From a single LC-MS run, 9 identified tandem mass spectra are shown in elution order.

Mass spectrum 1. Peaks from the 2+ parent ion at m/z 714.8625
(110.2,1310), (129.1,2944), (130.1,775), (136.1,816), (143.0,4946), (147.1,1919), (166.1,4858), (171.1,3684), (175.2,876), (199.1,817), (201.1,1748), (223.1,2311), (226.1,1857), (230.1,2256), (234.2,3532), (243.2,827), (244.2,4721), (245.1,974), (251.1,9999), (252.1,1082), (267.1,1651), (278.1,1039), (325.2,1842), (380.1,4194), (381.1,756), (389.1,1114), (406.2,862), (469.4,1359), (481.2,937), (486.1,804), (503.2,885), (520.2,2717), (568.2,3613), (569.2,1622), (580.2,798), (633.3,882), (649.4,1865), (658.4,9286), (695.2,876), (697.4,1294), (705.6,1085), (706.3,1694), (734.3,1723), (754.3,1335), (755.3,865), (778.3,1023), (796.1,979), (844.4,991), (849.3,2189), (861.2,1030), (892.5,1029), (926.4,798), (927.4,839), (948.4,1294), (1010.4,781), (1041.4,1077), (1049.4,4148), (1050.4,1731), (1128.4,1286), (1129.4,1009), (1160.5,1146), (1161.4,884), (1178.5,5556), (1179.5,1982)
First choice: IHETVDTINQMK
Chance of being right: 99%
Alternatives: none found
Mods: none
Precursor error: +1.8 ppm
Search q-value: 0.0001
Fragment assignments: 251.1: b2+, 658.4: y11++, 1178.5: y10+, 380.1: b3+, 1049.4: y9+, 129.1: y1-H2O+, 520.2: y4+, 223.1: a2+, 849.3: y7+, 1179.5: y10+ isotope, 147.1: y1+, 1050.4: y9+ isotope, 734.3: y6+, 948.4: y8+, 1160.5: y10-H2O+, 389.1: y3-NH3+, 278.1: y2+, 778.3: b7-H2O+, 481.2: b4+, 503.2: y4-NH3+, 1161.4: y10-H2O+ isotope, 633.3: y5+, 695.2: b6+, 406.2: y3+, 580.2: b5+, 381.1: b3+ isotope

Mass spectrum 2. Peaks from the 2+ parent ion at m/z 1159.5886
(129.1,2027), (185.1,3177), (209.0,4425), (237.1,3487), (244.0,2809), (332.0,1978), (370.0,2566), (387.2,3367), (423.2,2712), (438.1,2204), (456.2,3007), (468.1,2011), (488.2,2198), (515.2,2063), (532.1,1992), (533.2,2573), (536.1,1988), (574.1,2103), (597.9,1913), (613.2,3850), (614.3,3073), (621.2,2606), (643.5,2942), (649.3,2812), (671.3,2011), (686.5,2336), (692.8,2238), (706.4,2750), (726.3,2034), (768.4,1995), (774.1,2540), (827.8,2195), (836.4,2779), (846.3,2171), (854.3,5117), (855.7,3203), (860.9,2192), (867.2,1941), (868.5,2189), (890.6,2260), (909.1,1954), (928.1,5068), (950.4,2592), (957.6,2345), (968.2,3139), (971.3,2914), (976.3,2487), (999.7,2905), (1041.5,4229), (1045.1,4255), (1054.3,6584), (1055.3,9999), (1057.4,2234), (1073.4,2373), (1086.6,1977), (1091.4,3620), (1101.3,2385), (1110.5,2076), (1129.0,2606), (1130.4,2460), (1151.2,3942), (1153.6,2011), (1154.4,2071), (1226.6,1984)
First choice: HVADILGFEGNEKLEDLYQK
Chance of being right: 90%
Alternatives: none found
Mods: none
Precursor error: +1.6 ppm
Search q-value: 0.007
Fragment assignments: 209.0: a2+, 1041.5: y18++, 1091.4: y19++, 237.1: b2+, 649.3: b6+, 706.4: b7+, 423.2: b4+, 438.1: y3+, 129.1: y1-H2O+, 1153.6: b11+, 536.1: b5+

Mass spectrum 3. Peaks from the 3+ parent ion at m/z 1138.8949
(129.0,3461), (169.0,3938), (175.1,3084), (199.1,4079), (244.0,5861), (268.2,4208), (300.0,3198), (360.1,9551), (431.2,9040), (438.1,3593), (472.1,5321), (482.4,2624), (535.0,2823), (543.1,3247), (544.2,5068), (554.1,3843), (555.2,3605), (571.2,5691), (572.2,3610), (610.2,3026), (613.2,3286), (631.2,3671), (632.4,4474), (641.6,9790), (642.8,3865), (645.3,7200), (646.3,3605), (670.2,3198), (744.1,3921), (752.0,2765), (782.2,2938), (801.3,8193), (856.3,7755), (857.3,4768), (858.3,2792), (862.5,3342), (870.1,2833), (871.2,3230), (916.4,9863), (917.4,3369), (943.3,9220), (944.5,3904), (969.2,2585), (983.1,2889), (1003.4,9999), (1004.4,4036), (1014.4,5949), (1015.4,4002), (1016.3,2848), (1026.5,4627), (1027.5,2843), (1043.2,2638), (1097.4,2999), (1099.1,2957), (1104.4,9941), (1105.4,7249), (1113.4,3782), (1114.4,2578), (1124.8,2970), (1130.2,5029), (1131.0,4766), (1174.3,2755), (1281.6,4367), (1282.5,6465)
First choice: NTQQVVEAQVDVMSSSTSIEPAVASPQTQGTPK
Chance of being right: 90%
Alternatives: none found
Mods: none
Precursor error: +0.2 ppm
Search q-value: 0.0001
Fragment assignments: 1003.4: b19++, 943.3: y9+ or y19++, 856.3: y8+, 1014.4: y10+, 244.0: y2+, 571.2: b5+, 472.1: b4+, 857.3: y8+ isotope, 1281.6: y13+, 1015.4: y10+ isotope, 1113.4: y11+, 631.2: y6+, 670.2: b6+, 1097.4: b10+, 782.2: b7-NH3+, 1114.4: y11+ isotope

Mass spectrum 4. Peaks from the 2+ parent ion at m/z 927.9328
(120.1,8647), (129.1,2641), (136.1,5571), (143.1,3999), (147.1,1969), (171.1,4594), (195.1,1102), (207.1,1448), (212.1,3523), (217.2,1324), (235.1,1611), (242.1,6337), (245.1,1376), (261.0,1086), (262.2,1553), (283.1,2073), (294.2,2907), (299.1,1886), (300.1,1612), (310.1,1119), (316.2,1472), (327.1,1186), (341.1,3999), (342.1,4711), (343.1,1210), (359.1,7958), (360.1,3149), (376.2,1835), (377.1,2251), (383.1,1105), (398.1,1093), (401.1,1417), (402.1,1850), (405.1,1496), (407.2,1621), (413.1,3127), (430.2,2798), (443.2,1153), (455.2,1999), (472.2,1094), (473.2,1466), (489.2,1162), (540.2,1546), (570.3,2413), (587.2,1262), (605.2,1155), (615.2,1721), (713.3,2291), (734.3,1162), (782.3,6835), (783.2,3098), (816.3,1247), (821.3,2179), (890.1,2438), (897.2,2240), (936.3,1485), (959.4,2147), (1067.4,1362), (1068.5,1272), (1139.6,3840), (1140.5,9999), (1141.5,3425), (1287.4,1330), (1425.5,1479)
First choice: GIAYYFNEDPDYIFK
Chance of being right: 99%
Alternatives: none found
Mods: none
Precursor error: -0.1 ppm
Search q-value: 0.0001
Fragment assignments: 1140.5: y9+, 120.1: imm F, 782.3: y6+, 242.1: b3+, 136.1: imm Y, 171.1: b2+, 143.1: a2+, 1141.5: y9+ isotope, 783.2: y6+ isotope, 294.2: y2+, 129.1: y1-H2O+, 570.3: y4+, 377.1: a4+, 147.1: y1+, 407.2: y3+, 540.2: a5+, 405.1: b4+, 1287.4: y10+

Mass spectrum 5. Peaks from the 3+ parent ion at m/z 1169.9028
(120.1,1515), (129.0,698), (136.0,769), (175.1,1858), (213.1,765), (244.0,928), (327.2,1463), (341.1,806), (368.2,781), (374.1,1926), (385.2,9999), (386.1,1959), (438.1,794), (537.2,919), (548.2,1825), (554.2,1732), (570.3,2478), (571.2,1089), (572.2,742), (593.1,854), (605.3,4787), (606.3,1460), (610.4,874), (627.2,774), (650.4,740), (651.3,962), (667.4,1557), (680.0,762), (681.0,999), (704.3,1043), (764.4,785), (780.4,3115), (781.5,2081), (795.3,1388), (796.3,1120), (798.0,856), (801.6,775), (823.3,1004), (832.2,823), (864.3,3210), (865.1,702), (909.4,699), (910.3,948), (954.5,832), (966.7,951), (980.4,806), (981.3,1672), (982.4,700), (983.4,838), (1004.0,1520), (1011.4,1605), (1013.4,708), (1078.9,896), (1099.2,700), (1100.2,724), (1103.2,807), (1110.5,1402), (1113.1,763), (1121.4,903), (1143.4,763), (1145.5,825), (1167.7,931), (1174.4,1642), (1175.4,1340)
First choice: KVLNVLQSTVM[+15.9949]AFDTVNEDNVYM[+15.9949]C[+57.0215]VGYPLR
Chance of being right: 99%
Alternatives: none found
Mods: oxidation on M11, oxidation on M23 and carbamidomethylation on C24
Precursor error: -0.5 ppm
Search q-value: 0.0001
Fragment assignments: 385.2: y3+, 605.3: y5+, 864.3: y7+, 386.1: y3+ isotope, 175.1: y1+, 548.2: y4+, 554.2: b5+, 1174.4: y9+, 1011.4: y8+, 667.4: b6+, 120.1: imm F, 606.3: y5+ isotope, 795.3: b7+, 1175.4: y9+ isotope, 704.3: y6+, 823.3: b15-H2O++, 1167.7: b21++, 537.2: b5-NH3+, 983.4: b9+, 832.2: b15++, 341.1: b3+, 438.1: b4-NH3+, 368.2: y3-NH3+, 136.0: imm Y, 650.4: b6-NH3+

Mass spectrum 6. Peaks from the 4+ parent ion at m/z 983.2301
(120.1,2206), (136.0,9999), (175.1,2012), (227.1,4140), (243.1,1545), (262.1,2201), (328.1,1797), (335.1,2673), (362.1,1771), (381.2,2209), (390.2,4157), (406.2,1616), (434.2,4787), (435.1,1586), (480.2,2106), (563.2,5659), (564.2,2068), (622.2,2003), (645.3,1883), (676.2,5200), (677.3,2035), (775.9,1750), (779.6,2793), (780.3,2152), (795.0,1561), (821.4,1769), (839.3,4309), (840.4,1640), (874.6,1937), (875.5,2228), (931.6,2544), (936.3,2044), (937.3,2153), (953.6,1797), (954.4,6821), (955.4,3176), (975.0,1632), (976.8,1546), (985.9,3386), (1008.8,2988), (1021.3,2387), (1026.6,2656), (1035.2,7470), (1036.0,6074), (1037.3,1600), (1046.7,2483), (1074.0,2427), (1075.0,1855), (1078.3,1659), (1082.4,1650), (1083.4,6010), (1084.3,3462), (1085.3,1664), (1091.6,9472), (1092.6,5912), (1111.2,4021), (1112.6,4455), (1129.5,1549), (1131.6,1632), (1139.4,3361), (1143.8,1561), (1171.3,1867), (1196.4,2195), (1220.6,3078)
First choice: LKGPEHIINTADLFEM[+15.9949]SGVIPEYYLEDYLEVC[+57.0215]R
Chance of being right: 90%
Alternatives: none found
Mods: oxidation on M16 and carbamidomethylation on C32
Precursor error: +0.2 ppm
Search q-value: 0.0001
Fragment assignments: 136.0: imm Y, 1091.6: b20++, 1035.2: b19++, 954.4: y7+, 1083.4: y8+, 563.2: y4+, 676.2: y5+, 434.2: y3+, 839.3: y6+, 1084.3: y8+ isotope, 985.9: b18++, 955.4: y7+ isotope, 335.1: y2+, 931.6: y14++, 120.1: imm F, 1196.4: y9+, 564.2: y4+ isotope, 677.3: y5+ isotope, 175.1: y1+, 645.3: b12++ or b6-NH3+, 821.4: y6-H2O+, 840.4: y6+ isotope, 435.1: y3+ isotope

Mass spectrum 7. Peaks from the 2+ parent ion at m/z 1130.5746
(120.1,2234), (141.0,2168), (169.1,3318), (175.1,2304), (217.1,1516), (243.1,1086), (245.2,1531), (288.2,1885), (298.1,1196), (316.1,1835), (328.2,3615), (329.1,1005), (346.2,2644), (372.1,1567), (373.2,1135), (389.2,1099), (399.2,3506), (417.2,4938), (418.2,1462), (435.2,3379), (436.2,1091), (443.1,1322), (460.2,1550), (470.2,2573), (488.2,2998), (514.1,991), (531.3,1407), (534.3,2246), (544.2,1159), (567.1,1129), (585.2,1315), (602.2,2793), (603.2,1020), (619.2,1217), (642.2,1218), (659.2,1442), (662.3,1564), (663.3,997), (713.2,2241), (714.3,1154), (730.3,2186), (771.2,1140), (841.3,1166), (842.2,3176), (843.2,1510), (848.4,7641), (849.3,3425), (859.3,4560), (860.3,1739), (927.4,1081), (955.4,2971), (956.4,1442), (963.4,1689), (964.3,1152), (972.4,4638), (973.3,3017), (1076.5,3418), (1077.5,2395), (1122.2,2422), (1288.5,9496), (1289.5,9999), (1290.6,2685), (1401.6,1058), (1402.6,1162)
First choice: APFTANQEIPDLDWQVFLR
Chance of being right: 99%
Alternatives: none found
Mods: none
Precursor error: +1.0 ppm
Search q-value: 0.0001
Fragment assignments: 1288.5: y10+, 848.4: y6+, 417.2: b4+ or y3-H2O+, 972.4: b9+, 859.3: b8+, 399.2: b4-H2O+, 849.3: y6+ isotope, 1076.5: y8+, 435.2: y3+, 169.1: b2+, 842.2: b8-NH3+, 973.3: b9+ isotope, 488.2: b5+, 955.4: b9-NH3+, 602.2: b6+, 470.2: b5-H2O+, 1077.5: y8+ isotope, 175.1: y1+, 534.3: y4+, 713.2: b7-NH3+, 120.1: imm F, 730.3: b7+, 141.0: a2+, 288.2: y2+, 316.1: b3+, 860.3: b8+ isotope, 963.4: y7+, 662.3: y5+, 460.2: a5+, 843.2: b8-NH3+ isotope, 956.4: b9-NH3+ isotope, 585.2: b6-NH3+, 298.1: b3-H2O+, 841.3: b8-H2O+, 1402.6: y11+ isotope, 714.3: b7-NH3+ isotope, 964.3: y7+ isotope, 389.2: a4+, 436.2: y3+ isotope, 1401.6: y11+, 603.2: b6+ isotope

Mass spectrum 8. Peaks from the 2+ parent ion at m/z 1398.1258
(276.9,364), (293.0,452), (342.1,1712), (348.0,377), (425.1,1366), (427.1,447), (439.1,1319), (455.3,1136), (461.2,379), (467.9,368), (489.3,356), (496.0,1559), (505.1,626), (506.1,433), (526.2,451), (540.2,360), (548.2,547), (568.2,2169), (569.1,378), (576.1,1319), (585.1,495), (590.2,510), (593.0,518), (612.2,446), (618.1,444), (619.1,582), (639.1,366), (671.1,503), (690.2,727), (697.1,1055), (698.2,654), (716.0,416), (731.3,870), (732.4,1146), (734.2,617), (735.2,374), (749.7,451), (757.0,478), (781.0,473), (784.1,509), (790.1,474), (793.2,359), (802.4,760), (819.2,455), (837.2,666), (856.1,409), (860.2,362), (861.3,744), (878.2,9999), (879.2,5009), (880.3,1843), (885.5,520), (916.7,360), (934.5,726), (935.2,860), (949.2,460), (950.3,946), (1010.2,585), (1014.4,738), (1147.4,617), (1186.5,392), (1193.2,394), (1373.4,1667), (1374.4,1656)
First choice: ILDILYATEDGFAPPDDAPPEDEEY
Chance of being right: 90%
Alternatives: none found
Mods: none
Precursor error: -0.5 ppm
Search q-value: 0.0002
Fragment assignments: 878.2: y7+, 879.2: y7+ isotope, 568.2: b5+, 342.1: b3+, 1373.4: y12+, 1374.4: y12+ isotope, 455.3: b4+, 731.3: b6+, 802.4: b7+, 1014.4: b9-H2O+, 1147.4: b10+, 885.5: b8-H2O+, 781.0: y6+, 949.2: y8+, 293.0: y2-H2O+, 427.1: a4+, 1186.5: b11-H2O+, 569.1: b5+ isotope, 860.2: y7-H2O+, 540.2: a5+

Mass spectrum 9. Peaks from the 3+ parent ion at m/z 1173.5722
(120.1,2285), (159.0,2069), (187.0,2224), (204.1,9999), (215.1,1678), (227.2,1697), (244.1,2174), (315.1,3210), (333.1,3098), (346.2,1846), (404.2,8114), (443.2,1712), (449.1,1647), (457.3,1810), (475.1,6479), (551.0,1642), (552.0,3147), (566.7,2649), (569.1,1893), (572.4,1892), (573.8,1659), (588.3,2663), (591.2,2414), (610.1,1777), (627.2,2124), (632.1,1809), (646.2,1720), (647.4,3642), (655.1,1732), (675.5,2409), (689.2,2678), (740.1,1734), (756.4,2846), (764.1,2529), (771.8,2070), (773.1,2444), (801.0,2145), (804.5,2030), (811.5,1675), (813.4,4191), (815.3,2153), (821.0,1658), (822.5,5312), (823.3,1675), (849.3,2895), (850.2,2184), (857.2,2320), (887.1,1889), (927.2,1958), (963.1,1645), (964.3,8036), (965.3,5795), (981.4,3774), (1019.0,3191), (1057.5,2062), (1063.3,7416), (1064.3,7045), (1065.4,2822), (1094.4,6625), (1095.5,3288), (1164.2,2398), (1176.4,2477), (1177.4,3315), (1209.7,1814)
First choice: WNNHQSTLISVFDTLLENETLVDC[+57.0215]TLAAEGK
Chance of being right: 99%
Alternatives: none found
Mods: carbamidomethylation on C24
Precursor error: -2.5 ppm
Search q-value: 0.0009
Fragment assignments: 204.1: y2+, 404.2: y4+, 964.3: y9+, 1063.3: y10+, 1094.4: b9+, 475.1: y5+, 965.3: y9+ isotope, 822.5: b14++, 981.4: b8+, 1095.5: b9+ isotope, 552.0: b4+, 333.1: y3+, 849.3: y8+, 689.2: y7+, 588.3: y6+, 1176.4: y11+, 591.2: b10++, 120.1: imm F, 187.0: y2-NH3+, 771.8: b13++, 159.0: imm W

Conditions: Species listed for the study: Drosophila melanogaster and Homo sapiens. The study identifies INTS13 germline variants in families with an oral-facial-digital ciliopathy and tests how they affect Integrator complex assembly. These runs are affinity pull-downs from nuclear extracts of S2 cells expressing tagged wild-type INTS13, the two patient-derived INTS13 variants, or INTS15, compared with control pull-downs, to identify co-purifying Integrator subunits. Nuclear extracts, anti-FLAG agarose immunoprecipitation, S-Trap digestion with trypsin; nanoLC-MS/MS on C18 PepMap column, Orbitrap Fusion, positive mode top-speed DDA with ion-trap CID MS/MS, label free. Conditions of this sample: strain: S2. Cleaved with trypsin. The spectra were recorded on Orbitrap Fusion. Fragment m/z values are accurate only to about 0.5.